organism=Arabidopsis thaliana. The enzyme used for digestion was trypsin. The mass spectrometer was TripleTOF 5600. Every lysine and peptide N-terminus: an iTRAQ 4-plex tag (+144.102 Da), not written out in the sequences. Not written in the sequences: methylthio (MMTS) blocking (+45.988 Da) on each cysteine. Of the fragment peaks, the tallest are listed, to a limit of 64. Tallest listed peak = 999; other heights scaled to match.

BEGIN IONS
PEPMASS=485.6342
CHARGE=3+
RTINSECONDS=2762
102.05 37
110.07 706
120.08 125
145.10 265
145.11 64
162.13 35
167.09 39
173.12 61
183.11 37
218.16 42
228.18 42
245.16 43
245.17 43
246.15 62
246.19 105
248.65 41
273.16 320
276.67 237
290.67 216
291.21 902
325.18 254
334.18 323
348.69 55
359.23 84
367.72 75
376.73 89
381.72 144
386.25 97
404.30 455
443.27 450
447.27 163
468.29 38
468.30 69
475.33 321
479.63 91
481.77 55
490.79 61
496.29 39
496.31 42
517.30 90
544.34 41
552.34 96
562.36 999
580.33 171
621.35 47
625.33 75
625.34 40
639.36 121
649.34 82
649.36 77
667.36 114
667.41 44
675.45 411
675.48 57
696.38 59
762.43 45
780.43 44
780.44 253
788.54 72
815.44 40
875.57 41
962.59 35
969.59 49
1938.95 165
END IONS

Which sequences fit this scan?
QLGHSLLSALK
Confidence: 99%

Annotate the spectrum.
mz,ion
562.36,y4
291.21,y1
404.30,y2
443.27,b3
675.45,y5
334.18,b5++
475.33,y3
273.16,b1
325.18,b5-H2O++
780.44,b6
290.67,b4++
580.33,b4
447.27,b7++
381.72,b6-H2O++
639.36,a5
667.36,b5
386.25,b2
479.63,p-H2O+++
517.30,b9-H2O++
649.36,b5-H2O
788.54,y6
490.79,b8++
481.77,b8-H2O++
762.43,b6-H2O
245.17,a1
544.34,y4-H2O
875.57,y7

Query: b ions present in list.
b1, b2, b3, b4, b5, b6, b7 and b8.

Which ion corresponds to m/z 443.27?
The ion b3 accounts for m/z 443.27: the first 3 residues (QLG), charge 1+.